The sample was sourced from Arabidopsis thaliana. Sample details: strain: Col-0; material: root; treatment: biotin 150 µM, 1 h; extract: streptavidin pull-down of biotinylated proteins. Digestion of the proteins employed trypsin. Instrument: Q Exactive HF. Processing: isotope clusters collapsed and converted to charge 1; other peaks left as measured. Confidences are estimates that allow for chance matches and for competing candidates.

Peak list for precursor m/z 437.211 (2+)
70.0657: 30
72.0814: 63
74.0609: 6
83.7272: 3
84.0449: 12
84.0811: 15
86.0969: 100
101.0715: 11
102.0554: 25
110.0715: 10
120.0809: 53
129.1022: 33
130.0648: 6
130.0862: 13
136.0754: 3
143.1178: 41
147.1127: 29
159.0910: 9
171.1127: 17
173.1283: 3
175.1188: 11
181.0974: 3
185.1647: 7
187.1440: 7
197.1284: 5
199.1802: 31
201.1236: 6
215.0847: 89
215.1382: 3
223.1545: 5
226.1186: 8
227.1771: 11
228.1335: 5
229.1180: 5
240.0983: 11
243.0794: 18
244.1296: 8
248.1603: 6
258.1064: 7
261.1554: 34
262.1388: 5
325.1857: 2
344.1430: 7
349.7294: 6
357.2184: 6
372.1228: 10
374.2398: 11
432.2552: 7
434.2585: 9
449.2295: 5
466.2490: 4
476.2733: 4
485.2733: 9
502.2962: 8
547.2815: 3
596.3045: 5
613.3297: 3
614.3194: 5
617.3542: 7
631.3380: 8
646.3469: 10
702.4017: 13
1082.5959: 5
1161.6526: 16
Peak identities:
  86.0969 immonium L/I
  215.0847 a2
  72.0814 immonium V
  261.1554 y2
  129.1022 y1-H2O
  147.1127 y1
  102.0554 immonium E
  243.0794 b2
  84.0811 immonium K-NH3
  130.0862 y1-NH3
  84.0449 immonium E-H2O
  101.0715 immonium Q
  374.2398 y3
  240.0983 internal EQ-H2O
  372.1228 b3
  485.2733 y4-NH3
  244.1296 y2-NH3
  502.2962 y4
  631.3380 y5
  258.1064 internal EQ
  201.1236 internal VE-CO
  614.3194 y5-NH3
  229.1180 internal VE
  228.1335 internal IN
  613.3297 y5-H2O
Suggested sequence: C[Pyro-carbamidomethyl]VEQINK, 75%
Neutral mass: 872.407 Da